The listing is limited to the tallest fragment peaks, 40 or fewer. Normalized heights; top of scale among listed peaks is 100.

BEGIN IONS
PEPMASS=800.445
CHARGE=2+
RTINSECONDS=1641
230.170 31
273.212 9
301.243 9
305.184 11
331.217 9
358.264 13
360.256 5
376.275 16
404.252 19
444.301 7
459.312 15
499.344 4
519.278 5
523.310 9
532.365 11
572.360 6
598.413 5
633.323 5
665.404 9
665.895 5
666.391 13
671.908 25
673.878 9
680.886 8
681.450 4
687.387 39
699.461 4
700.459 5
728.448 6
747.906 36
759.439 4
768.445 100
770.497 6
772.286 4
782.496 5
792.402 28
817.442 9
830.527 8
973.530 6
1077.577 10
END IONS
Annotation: y1 +K[TMT6plex] at 376.275 | y2 +M[Oxidation] at 523.310 | b1 +[TMT6plex]-T at 331.217 | b2 +I at 444.301 | b3 +Q at 572.360 | b5 +GV at 728.448 | b8 +YAD at 1077.577 | y1-H2O at 358.264 | y2-CH4SO at 459.312 | prec-CH4SO++ at 768.445 | intact tag at 230.170
Interpretation: [TMT6plex]-TIQGVYADM[Oxidation]K[TMT6plex] (0.90)
Formula: C65[13C]8H120N14[15N]2O21S
Bonds covered: 6 of 9
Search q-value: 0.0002
Measured neutral mass: 1598.875 Da
Residues the ladder does not order: G4-V5, Y6-D8

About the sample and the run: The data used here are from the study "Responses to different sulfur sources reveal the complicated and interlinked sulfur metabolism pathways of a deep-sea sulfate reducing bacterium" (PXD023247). The material is from Oceanidesulfovibrio marinus. Recorded for this sample: run type: fraction series; strain: CS1; material: cells. Cleaved with trypsin. Fragmentation was carried out by HCD, with Q Exactive Plus as the instrument.